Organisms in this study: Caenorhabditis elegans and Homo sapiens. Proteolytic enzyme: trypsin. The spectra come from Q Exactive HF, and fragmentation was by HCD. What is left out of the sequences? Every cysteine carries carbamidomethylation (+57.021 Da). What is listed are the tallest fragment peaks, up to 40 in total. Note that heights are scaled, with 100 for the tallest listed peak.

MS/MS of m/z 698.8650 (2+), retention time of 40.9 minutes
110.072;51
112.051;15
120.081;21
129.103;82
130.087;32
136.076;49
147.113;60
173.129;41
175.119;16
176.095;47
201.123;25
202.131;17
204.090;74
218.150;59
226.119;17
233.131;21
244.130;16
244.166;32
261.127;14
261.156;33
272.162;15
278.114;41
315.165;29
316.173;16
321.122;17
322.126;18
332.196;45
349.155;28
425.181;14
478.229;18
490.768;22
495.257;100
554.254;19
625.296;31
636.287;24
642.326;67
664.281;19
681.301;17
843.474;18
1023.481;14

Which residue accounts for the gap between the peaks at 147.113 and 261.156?
Gap 114.043: asparagine (N), residue mass 114.043.

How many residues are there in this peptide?
13 residues long.

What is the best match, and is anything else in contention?
SLSEHAVANNLNK
Conf.: confident

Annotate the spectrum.
129.103 y1-H2O, 147.113 y1, 110.072 imm. H, 173.129 a2, 261.156 y2, 130.087 y1-NH3, 625.296 b6, 201.123 b2, 490.768 y9 2+, 554.254 b5, 843.474 y8, 244.130 y2-NH3, 425.181 int SEHA, 1023.481 b10